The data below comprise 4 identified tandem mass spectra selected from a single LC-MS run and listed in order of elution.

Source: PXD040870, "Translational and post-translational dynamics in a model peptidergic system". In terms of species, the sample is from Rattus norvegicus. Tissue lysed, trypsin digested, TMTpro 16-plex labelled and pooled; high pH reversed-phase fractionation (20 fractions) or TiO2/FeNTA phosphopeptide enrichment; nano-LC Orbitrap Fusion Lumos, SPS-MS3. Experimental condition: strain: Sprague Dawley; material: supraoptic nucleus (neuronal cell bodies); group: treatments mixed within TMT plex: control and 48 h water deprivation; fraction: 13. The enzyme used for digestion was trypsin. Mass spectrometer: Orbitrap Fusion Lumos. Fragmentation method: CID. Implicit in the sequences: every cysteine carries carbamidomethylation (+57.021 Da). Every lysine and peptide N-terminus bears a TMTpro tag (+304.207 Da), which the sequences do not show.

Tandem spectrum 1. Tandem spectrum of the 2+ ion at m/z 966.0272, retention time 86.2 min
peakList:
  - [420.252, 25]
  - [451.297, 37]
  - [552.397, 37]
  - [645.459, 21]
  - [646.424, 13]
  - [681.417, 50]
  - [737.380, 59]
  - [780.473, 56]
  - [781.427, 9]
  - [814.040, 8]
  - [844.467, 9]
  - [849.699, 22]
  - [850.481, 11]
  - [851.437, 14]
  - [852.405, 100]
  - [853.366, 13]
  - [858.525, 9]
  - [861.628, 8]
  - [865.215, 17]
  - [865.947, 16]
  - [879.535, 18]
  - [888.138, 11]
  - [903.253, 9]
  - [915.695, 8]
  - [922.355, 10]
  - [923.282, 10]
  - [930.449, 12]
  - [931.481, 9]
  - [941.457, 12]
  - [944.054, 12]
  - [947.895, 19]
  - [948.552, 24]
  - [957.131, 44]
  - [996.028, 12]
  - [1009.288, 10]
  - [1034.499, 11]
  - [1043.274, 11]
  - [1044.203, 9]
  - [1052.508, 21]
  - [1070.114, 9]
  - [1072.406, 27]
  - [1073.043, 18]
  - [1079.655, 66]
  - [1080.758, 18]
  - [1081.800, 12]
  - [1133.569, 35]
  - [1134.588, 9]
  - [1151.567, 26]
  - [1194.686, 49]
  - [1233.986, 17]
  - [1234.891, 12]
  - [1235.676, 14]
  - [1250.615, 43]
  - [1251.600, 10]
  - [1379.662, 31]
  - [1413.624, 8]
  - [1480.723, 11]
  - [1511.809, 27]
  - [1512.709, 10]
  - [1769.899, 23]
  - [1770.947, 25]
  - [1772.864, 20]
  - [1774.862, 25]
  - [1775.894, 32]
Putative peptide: DTTDDLSVVETK
P(correct): 99%
Mods: only the fixed ones
Fragment ions:
- 420.252: b1
- 681.417: y3
- 737.380: b4
- 780.473: y4
- 852.405: b5
- 879.535: y5
- 948.552: y6-H2O
- 1034.499: b7-H2O
- 1052.508: b7
- 1079.655: y7
- 1133.569: b8-H2O
- 1134.588: b8-H2O M+1
- 1151.567: b8
- 1194.686: y8
- 1250.615: b9
- 1251.600: b9 M+1
- 1379.662: b10
- 1480.723: b11
- 1511.809: y11

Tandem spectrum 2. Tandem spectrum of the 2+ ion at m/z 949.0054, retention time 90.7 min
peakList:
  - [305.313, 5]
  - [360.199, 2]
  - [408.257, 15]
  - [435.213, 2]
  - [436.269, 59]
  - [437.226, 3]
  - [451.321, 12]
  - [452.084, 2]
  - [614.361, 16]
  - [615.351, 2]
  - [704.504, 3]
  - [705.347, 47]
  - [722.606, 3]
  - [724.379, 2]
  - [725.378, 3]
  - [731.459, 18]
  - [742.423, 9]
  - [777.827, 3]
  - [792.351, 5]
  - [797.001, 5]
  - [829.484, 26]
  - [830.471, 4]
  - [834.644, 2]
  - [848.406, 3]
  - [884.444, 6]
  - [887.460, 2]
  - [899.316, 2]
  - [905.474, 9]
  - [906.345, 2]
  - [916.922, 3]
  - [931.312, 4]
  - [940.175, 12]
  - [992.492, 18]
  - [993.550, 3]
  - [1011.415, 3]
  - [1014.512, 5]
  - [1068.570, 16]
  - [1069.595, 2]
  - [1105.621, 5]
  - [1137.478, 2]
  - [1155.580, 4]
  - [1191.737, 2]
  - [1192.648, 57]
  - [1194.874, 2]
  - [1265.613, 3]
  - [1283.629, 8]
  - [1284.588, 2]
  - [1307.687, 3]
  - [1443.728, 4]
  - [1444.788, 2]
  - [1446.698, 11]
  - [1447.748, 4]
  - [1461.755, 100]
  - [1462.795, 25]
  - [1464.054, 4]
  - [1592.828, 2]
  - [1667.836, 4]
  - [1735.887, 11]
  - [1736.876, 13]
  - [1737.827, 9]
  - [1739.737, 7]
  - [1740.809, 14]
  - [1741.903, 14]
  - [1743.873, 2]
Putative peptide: MPGDSLYSQYK
P(correct): 99%
Mods: only the fixed ones
Fragment ions:
- 408.257: a1
- 436.269: b1
- 451.321: y1
- 614.361: y2
- 705.347: b4
- 742.423: y3
- 829.484: y4
- 887.460: b6-H2O
- 905.474: b6
- 1068.570: b7
- 1105.621: y6
- 1155.580: b8
- 1192.648: y7
- 1265.613: b9-H2O
- 1283.629: b9
- 1307.687: y8
- 1443.728: y10-H2O
- 1446.698: b10
- 1461.755: y10

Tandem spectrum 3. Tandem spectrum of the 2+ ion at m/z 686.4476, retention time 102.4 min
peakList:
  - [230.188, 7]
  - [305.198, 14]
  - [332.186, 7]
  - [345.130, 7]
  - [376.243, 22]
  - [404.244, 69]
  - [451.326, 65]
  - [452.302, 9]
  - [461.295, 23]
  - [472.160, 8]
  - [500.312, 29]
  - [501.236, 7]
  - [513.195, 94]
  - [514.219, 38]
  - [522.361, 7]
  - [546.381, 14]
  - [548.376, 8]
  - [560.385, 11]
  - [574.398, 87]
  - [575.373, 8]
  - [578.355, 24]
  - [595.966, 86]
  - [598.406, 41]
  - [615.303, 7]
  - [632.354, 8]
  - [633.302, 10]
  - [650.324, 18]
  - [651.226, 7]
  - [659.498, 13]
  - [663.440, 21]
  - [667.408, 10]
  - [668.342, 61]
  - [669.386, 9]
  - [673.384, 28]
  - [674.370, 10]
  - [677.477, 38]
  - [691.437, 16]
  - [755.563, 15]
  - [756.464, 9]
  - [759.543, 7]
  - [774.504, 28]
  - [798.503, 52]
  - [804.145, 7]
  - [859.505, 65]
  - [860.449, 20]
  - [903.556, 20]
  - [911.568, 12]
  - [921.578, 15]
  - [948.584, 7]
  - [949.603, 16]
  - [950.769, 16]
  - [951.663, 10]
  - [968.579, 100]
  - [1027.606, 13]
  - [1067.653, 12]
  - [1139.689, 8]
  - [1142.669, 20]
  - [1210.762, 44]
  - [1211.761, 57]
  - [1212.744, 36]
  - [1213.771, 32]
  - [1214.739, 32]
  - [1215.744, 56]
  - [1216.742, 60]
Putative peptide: VGLLSFK
P(correct): 98%
Mods: only the fixed ones
Fragment ions:
- 451.326: y1
- 461.295: b2
- 546.381: a3
- 574.398: b3
- 598.406: y2
- 667.408: y3-H2O
- 756.464: b5-H2O
- 774.504: b5
- 798.503: y4
- 903.556: b6-H2O
- 911.568: y5
- 921.578: b6
- 968.579: y6

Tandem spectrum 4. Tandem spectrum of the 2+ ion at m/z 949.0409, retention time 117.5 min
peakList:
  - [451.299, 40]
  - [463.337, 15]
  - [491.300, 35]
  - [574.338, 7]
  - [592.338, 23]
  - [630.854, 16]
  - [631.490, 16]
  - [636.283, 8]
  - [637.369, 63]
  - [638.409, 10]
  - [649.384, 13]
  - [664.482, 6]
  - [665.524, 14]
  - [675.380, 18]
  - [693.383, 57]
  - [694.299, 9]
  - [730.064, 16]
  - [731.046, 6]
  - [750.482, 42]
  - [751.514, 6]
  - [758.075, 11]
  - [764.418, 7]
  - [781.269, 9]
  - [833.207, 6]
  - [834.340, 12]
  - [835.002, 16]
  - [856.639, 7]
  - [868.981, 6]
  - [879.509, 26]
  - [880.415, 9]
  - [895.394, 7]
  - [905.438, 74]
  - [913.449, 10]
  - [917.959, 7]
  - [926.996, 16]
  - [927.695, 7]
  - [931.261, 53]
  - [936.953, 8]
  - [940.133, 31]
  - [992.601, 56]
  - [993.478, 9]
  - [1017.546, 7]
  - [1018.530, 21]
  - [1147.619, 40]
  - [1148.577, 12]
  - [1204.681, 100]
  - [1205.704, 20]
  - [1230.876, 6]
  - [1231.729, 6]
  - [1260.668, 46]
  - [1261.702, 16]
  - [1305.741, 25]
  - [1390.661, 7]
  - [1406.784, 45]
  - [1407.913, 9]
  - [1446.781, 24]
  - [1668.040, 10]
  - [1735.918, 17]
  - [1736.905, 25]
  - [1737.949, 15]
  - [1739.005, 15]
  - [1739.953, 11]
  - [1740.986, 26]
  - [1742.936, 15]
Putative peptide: WTTPDIEIWK
P(correct): 99%
Mods: only the fixed ones
Fragment ions:
- 451.299: y1
- 491.300: b1
- 574.338: b2-H2O
- 592.338: b2
- 675.380: b3-H2O
- 693.383: b3
- 750.482: y3
- 879.509: y4
- 905.438: b5
- 992.601: y5
- 1018.530: b6
- 1147.619: b7
- 1204.681: y7
- 1205.704: y7 M+1
- 1260.668: b8
- 1305.741: y8
- 1406.784: y9
- 1446.781: b9